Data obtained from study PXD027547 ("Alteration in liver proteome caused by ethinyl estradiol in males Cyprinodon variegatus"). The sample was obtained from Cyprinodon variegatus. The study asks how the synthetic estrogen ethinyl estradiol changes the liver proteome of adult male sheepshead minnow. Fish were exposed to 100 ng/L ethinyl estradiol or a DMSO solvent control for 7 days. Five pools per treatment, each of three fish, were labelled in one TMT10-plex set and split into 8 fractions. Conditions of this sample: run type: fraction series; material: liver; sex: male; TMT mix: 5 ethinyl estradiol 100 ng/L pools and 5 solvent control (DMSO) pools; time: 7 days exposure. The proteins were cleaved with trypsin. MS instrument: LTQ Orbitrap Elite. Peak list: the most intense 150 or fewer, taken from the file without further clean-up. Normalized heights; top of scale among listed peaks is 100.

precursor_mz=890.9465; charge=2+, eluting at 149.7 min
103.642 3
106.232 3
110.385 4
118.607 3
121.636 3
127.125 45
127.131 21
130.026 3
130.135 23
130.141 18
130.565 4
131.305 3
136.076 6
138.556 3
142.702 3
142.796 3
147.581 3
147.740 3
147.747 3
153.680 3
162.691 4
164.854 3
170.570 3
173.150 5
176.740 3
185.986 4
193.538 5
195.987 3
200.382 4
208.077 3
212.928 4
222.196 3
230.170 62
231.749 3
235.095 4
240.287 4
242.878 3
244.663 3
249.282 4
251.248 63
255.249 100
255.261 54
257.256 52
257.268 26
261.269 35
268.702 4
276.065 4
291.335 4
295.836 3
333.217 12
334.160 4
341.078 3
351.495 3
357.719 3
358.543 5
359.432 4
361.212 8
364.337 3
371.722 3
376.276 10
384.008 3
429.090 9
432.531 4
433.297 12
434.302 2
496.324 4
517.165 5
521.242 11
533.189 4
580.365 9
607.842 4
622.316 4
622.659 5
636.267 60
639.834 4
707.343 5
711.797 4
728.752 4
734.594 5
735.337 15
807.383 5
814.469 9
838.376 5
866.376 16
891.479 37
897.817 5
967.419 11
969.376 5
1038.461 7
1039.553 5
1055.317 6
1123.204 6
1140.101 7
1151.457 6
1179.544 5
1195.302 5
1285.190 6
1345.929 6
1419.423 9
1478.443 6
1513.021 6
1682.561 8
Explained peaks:
y1 +K[TMT6plex] 376.276
y2 +G 433.297
y3 +F 580.365
y5 +AY 814.469
b1 +[TMT6plex]-M 361.212
b2 +C[Carbamidomethyl] 521.242
b3 +D 636.267
b4 +V 735.337
b5 +M 866.376
b6 +T 967.419
b7 +A 1038.461
y9-NH3 2+ 622.316
a1 333.217
a4 707.343
imm. Y 136.076
intact tag 230.170
reporter ion 127.125
reporter ion 127.131
reporter ion 130.135
reporter ion 130.141
y2 isotope 434.302
Candidate peptides:
#1 [TMT6plex]-MC[Carbamidomethyl]DVMTAYFGK[TMT6plex] (almost certain, 99%)
Mods: a TMT 6/10/11-plex tag on the N-terminus, carbamidomethylation on C2 and a TMT 6/10/11-plex tag on K11
Elemental formula: C73[13C]8H127N15[15N]2O21S3
Calculated monoisotopic mass: 1779.8764 Da
Precursor mass error: +1.2 ppm
Share of listed intensity explained: 35%
Observed mass: 1779.878 Da